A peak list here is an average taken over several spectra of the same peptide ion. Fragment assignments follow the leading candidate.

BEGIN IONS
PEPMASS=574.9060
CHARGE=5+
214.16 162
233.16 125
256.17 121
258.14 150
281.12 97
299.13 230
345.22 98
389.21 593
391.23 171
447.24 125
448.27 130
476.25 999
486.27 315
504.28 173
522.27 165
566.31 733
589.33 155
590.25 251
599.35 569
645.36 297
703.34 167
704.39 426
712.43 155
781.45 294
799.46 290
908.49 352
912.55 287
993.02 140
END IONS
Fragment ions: 389.21 y4; 476.25 y5; 589.33 y6; 486.27 b4; 599.35 b5; 712.43 b6; 799.46 b7; 912.55 b8; 258.14 y2-NH3; 781.45 b7-H2O; 391.23 b7-H2O++; 448.27 b8-NH3++; 281.12 int PSN-H2O; 299.13 int PSN
ID: RVTELLSLVGLGDKHDSYPSNLSGGQK
Confidence in the match: 90%
Other possibilities: none close
Monoisotopic mass: 2869.4934 Da; Share of listed intensity explained: 57%; Source protein: Methionine import ATP-binding protein MetN (metN, P30750); Position in protein: 120-146; Protein's organism: Escherichia coli

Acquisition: Taxon: Escherichia coli. Fragmentation was carried out by HCD.